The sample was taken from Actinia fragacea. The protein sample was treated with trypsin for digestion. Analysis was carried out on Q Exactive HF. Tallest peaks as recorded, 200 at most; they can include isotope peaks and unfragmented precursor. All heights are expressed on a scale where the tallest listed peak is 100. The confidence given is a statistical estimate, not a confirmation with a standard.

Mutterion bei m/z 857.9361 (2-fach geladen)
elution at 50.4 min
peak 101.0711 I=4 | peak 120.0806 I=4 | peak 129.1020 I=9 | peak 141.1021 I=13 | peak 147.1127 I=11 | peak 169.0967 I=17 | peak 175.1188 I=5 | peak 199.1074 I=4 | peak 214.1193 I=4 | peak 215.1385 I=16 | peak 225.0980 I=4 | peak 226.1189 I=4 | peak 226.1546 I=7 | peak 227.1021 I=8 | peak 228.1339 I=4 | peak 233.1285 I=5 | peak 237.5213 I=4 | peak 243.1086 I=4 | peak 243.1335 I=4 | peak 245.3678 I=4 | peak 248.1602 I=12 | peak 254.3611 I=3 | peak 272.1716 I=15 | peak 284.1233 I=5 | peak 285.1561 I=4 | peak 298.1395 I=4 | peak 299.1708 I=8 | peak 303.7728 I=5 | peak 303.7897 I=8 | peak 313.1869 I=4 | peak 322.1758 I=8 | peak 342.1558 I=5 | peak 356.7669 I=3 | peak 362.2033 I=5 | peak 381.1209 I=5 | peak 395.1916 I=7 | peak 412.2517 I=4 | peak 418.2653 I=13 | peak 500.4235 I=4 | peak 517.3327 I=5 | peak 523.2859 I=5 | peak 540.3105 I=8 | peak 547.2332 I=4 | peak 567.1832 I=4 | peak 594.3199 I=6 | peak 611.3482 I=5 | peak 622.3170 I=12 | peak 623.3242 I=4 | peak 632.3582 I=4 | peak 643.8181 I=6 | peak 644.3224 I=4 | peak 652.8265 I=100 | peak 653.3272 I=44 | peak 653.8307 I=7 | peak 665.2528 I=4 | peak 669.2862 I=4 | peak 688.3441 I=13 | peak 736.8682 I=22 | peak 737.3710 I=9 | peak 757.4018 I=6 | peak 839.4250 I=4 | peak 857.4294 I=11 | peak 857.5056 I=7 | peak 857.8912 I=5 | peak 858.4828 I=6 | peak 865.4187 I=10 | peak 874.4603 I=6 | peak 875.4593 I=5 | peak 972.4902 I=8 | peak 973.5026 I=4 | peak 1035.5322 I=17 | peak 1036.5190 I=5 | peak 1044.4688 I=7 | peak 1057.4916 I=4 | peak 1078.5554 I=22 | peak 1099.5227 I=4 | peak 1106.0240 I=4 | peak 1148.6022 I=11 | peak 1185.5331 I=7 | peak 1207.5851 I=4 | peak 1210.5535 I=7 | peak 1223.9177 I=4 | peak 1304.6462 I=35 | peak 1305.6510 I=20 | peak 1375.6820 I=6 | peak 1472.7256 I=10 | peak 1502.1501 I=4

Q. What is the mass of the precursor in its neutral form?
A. 1713.858 Da, where the mass equals 2 times (m/z − 1.00728).

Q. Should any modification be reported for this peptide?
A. None.

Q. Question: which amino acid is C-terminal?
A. Lysine, i.e. K.

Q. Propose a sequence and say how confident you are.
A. EIPAPEGFNQDVAVTK
Match probability: 99%

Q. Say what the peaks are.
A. 101.0711 = Q immonium, 120.0806 = F immonium, 129.1020 = y1-H2O, 141.1021 = internal-PA-CO, 147.1127 = y1, 169.0967 = internal-PA, 199.1074 = internal-PE-CO, 215.1385 = a2, 227.1021 = internal-PE, 243.1086 = internal-NQ, 243.1335 = b2, 248.1602 = y2, 284.1233 = internal-PEG, 298.1395 = internal-APE, 322.1758 = b3-H2O, 395.1916 = internal-PAPE, 418.2653 = y4, 517.3327 = y5, 632.3582 = y6, 643.8181 = y12-H2O++, 644.3224 = y12-H2O++ 13C, 652.8265 = y12++, 653.3272 = y12++ 13C, 653.8307 = y12++ 13C2, 688.3441 = y13++, 736.8682 = y14++, 737.3710 = y14++ 13C, 874.4603 = y8, 875.4593 = y8 13C, 1078.5554 = y10, 1207.5851 = y11, 1304.6462 = y12, 1305.6510 = y12 13C, 1375.6820 = y13, 1472.7256 = y14

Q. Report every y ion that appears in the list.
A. y1, y2, y4, y5, y6, y8, y10, y11, y12, y13 and y14.

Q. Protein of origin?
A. Uncharacterized protein LOC116300485 isoform X1 (LOC116300485, A0A6P8ICD8, Actinia tenebrosa), residues 30 to 45.

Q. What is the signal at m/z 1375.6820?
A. Peak at m/z 1375.6820, assigned y13: the last 13 residues (APEGFNQDVAVTK), charge 1+.

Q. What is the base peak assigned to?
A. m/z 652.8265 is y12++: the last 12 residues (PEGFNQDVAVTK), charge 2+.